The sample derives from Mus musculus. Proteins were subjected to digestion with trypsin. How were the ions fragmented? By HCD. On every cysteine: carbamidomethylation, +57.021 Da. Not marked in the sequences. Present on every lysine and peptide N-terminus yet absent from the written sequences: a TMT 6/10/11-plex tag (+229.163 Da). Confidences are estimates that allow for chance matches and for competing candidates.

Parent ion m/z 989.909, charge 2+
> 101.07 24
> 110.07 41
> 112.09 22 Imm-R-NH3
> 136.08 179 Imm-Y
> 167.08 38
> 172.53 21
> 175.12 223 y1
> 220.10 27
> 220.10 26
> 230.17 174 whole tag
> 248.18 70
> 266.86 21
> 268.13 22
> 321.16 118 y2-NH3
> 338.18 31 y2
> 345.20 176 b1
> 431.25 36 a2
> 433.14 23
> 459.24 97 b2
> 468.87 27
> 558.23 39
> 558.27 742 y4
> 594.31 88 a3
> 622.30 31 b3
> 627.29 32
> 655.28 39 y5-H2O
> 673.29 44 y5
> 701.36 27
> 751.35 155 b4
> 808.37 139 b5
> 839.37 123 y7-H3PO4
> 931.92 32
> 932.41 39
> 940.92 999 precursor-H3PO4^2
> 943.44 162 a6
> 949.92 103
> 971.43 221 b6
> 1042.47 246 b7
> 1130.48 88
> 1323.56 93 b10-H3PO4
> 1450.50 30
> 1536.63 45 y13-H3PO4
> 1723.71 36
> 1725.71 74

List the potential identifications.
DNYEGYAPS(ph)DGYYR - 99%

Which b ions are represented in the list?
b1, b2, b3, b4, b5, b6 and b7.

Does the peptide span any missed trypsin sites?
No missed cleavages.

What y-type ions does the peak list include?
y1, y2, y4 and y5.

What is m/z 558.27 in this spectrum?
The peak at m/z 558.27 is the ion y4, which here means the last 4 residues (GYYR), charge 1+.